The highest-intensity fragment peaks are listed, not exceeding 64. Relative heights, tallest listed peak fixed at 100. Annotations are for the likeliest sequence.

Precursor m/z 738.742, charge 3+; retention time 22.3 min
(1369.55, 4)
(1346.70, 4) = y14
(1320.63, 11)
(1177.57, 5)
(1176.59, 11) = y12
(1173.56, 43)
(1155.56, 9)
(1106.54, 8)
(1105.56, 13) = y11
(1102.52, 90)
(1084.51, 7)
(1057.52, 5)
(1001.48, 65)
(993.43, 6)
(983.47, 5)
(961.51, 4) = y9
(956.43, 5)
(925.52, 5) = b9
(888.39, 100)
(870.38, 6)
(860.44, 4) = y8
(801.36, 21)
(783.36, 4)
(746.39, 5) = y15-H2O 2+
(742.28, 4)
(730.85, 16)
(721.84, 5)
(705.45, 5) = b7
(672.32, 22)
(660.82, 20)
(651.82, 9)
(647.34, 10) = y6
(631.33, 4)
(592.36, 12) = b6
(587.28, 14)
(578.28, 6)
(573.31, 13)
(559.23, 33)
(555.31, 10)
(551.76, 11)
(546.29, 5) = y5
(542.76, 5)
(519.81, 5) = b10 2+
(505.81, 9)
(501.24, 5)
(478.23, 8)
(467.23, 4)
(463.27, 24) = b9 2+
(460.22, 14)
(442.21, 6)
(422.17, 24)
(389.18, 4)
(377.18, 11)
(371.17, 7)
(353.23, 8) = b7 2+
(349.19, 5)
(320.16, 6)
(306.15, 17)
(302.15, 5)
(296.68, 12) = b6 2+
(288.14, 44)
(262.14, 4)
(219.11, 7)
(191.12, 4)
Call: K[Methyl]AGIAHLYGIAGSTNVTGDQVK (long shot, 35%)
Measured neutral mass: 2213.204 Da

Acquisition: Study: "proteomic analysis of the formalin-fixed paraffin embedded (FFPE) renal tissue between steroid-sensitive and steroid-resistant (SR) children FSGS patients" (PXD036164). Sample: Homo sapiens. Recorded for this sample: material: kidney biopsy, formalin-fixed paraffin-embedded; clinical group: focal segmental glomerulosclerosis (children). Proteolysis: trypsin. The instrument in this experiment was Q Exactive HF; ions were fragmented by HCD.